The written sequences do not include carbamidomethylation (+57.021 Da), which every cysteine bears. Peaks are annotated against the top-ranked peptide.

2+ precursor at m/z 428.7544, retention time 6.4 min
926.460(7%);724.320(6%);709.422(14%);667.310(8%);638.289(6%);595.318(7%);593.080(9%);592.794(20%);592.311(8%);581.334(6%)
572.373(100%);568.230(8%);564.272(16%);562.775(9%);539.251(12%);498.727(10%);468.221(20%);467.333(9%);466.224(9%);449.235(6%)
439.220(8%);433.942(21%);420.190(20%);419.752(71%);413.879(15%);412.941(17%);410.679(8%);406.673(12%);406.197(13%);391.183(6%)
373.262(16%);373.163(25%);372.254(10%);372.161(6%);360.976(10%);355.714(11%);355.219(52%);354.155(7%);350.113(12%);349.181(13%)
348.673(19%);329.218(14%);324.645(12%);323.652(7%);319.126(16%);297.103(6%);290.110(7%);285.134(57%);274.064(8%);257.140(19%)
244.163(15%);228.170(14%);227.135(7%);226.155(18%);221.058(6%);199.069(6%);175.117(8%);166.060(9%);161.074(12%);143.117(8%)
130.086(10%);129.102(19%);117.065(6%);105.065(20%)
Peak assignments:
y(1)-H2O	129.102
y(1)-NH3	130.086
y(2)-H2O	226.155
y(2)-NH3	227.135
y(2)	244.163
a(2)	257.140
b(2)	285.134
b(3)-H2O	354.155
y(6)++	355.219
b(3)	372.161
y(3)	372.254
parent-H2O++	419.752
y(4)-H2O	467.333
y(5)	572.373
b(5)-H2O	595.318
y(6)	709.422
Ranking: {"FHSLKPK": "95%"}
Chemical formula: C41H65N11O9
Theoretical neutral mass: 855.4967 Da
Matched intensity: 44%
Bond coverage: 5 of 6
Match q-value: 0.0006
Order taken from the database: P6-K7

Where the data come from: Biological source: Homo sapiens. Conditions of this sample: strain: HepaRG; material: differentiated HepaRG cells. Cleaved with trypsin. Instrument used: 6550 iFunnel Q-TOF LC/MS.